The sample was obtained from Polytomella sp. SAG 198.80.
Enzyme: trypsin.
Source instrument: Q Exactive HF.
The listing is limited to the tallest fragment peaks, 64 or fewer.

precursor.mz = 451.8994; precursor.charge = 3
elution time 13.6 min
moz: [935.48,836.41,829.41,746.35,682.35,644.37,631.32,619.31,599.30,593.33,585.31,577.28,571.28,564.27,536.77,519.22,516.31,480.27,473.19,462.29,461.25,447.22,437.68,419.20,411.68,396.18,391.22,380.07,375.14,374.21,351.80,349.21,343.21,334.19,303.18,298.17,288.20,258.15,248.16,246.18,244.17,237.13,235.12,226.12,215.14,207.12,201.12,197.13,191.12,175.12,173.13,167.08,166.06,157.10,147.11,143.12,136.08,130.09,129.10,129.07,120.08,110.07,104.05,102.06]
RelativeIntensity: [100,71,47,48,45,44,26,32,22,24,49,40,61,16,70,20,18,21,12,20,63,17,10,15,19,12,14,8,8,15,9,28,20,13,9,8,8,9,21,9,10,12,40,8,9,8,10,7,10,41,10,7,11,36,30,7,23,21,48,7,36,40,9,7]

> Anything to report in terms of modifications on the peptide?
No, there is none to report.

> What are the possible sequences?
SPPHVNEMLTTK (almost certain)

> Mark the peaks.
[(102.06, "imm. E"), (104.05, "imm. M"), (110.07, "imm. H"), (129.10, "y1-H2O"), (130.09, "y1-NH3"), (147.11, "y1"), (157.10, "a2"), (167.08, "b2-H2O"), (248.16, "y2"), (349.21, "y3"), (375.14, "internal NEM"), (419.20, "b4"), (462.29, "y4"), (536.77, "y9²⁺"), (585.31, "y10²⁺"), (593.33, "y5"), (836.41, "y7"), (935.48, "y8")]

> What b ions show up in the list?
b4.